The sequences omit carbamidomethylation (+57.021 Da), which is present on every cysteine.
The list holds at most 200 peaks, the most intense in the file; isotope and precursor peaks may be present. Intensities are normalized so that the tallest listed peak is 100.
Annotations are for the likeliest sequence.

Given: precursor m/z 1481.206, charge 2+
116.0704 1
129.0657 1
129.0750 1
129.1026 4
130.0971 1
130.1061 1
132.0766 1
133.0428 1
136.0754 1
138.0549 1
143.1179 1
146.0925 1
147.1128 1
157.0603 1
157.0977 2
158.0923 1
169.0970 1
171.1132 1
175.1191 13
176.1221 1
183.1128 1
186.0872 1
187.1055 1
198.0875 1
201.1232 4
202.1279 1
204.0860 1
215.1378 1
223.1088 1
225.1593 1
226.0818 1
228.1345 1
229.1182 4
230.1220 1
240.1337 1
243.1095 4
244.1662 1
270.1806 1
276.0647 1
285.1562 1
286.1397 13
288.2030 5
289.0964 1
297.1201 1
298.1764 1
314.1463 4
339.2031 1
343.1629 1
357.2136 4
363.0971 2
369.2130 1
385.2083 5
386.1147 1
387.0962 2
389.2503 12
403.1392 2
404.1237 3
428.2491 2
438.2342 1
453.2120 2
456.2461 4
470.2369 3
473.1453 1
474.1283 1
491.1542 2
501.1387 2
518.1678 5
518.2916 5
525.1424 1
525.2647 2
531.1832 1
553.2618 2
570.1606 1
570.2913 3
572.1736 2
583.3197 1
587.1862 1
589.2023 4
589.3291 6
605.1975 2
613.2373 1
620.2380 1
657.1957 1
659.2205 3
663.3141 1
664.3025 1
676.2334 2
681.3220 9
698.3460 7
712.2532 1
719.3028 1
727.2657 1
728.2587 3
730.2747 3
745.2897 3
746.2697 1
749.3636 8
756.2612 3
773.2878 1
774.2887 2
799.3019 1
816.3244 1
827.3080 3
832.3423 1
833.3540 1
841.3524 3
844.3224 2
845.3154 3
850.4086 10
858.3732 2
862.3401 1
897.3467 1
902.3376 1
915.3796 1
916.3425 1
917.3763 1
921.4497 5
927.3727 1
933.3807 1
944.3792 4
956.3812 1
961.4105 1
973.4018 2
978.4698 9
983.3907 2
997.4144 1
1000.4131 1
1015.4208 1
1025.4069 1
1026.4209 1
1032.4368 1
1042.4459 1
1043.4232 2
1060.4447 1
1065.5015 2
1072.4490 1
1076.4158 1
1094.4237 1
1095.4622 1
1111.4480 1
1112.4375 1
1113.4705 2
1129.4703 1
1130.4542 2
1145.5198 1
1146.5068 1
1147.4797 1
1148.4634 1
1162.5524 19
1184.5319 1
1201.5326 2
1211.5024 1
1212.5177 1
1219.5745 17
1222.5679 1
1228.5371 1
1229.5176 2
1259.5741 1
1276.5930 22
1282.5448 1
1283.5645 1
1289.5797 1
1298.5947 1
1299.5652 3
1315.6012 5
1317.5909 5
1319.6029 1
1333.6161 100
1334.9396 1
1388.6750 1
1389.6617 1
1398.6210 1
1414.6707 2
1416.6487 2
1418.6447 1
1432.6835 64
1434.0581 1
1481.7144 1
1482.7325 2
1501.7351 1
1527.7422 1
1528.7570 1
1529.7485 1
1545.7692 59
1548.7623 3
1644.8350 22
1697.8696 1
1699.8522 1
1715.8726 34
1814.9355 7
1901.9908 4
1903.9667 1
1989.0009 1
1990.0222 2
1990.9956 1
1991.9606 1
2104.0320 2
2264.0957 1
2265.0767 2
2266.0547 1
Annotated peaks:
mz,ion
175.1191,y1
288.2030,y2
389.2503,y3
518.2916,y4
589.3291,y5
749.3636,y6
850.4086,y7
921.4497,y8
978.4698,y9
1065.5015,y10
1162.5524,y11
1219.5745,y12
1276.5930,y13
1333.6161,y14
1432.6835,y15
1545.7692,y16
1644.8350,y17
1715.8726,y18
1814.9355,y19
1901.9908,y20
1989.0009,y21
2104.0320,y22
229.1182,b2
286.1397,b3
385.2083,b4
456.2461,b5
570.2913,b6
698.3460,b7
858.3732,b8
973.4018,b9
1060.4447,b10
1416.6487,b14
158.0923,y1-NH3
1145.5198,y11-NH3
1259.5741,y13-NH3
1315.6012,y14-H2O
1414.6707,y15-H2O
1697.8696,y18-H2O
438.2342,b5-H2O
553.2618,b6-NH3
681.3220,b7-NH3
841.3524,b8-NH3
956.3812,b9-NH3
1228.5371,b12-H2O
1229.5176,b12-NH3
1299.5652,b13-H2O
1398.6210,b14-H2O
201.1232,a2
357.2136,a4
428.2491,a5
1032.4368,a10
129.0657,internal-GA
129.1026,internal-GV-CO
143.1179,internal-IG-CO
157.0977,internal-GV
171.1132,internal-IG
186.0872,internal-AN
215.1378,internal-TL
228.1345,internal-GVA
243.1095,internal-NQ
270.1806,internal-IGV
276.0647,internal-CD
285.1562,internal-VAN
289.0964,internal-QC
314.1463,internal-ANQ
363.0971,internal-CDS
403.1392,internal-NQC
404.1237,internal-QCD
491.1542,internal-QCDS
518.1678,internal-NQCD
133.0428,imm. C(cam)
130.1061,internal-GV-CO 13C
176.1221,y1 13C
202.1279,a2 13C
230.1220,b2 13C
First choice: DIGVANQCDSSVAVIVGGGPSGATCAETLR - almost certain
Formula: C120H201N37O46S2; Backbone bonds with an ion: 28 of 29; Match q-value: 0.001; From protein: Apoptosis-inducing factor 3 (LOC118274687, A0A9R0DD54); Residues: 178-207; Species: Spodoptera frugiperda; Neutral mass: 2960.397 Da; Stretches of unproven order: D1-I2

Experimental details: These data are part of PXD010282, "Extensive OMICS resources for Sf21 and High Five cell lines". The study covers Spodoptera frugiperda and Trichoplusia ni. Conditions of this sample: strain: Sf21; material: cells; extract: tryptic peptides, high pH reversed-phase prefractionated; method: MaxQuant Andromeda peak list, HCD FTMS. Digest: trypsin. Charge deconvolution was applied to those fragments whose charge was readable.